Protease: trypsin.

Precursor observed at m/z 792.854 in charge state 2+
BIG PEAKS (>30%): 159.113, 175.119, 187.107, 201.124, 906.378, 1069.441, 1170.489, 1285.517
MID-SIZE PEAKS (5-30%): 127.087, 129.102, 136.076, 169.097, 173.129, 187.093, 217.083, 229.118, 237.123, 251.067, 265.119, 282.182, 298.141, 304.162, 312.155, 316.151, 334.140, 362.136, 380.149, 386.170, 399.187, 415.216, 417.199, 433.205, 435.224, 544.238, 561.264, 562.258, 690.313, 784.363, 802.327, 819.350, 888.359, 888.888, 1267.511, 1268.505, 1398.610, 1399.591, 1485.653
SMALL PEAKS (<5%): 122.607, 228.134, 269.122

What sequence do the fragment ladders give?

The precursor appears at m/z 792.854 with charge 2+; its neutral mass is 1583.693 Da.

y fragments, read from the C-terminus, starting with one water and one proton (19.018):
y1 175.119: +156.101 = R
y2 304.162: +129.043 = E
y3 433.205: +129.043 = E
y4 561.264: +128.059 = Q
y5 690.313: +129.049 = E
y6 819.350: +129.037 = E
y7 906.378: +87.028 = S
y8 1069.441: +163.063 = Y
y9 1170.489: +101.048 = T
y10 1285.517: +115.028 = D
y11 1398.610: +113.093 = L/I
y12 1485.653: +87.043 = S
What remains between the final y ion and the whole peptide (MH+)? 99.05 = V

Stepping through the b ions from the N-terminus, beginning from a proton (1.007):
b2 187.107: +186.100 = tentatively S + V, order unknown
b4 415.216: +228.109 = tentatively D + L/I, or E + V, or M + P, order unknown

Calculated mass 1583.695 Da; matched peptide VSLDTYSEEQEER. Note that the steps do not separate L from I.

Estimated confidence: 99%
Interpreted peaks: 175.119 -> y1, 304.162 -> y2, 433.205 -> y3, 561.264 -> y4, 690.313 -> y5, 819.350 -> y6, 906.378 -> y7, 1069.441 -> y8, 1170.489 -> y9, 1285.517 -> y10, 1398.610 -> y11, 1485.653 -> y12, 187.107 -> b2, 415.216 -> b4, 544.238 -> y4-NH3, 802.327 -> y6-NH3, 888.359 -> y7-H2O, 1267.511 -> y10-H2O, 1268.505 -> y10-NH3, 169.097 -> b2-H2O, 282.182 -> b3-H2O, 159.113 -> a2, 173.129 -> internal SL-CO, 201.124 -> internal SL, 217.083 -> internal DT, 229.118 -> internal LD, 237.123 -> internal TY-CO, 265.119 -> internal TY, 298.141 -> internal SLD-H2O, 316.151 -> internal SLD, 362.136 -> internal DTY-H2O, 380.149 -> internal DTY, 417.199 -> internal SLDT, 136.076 -> Imm-Y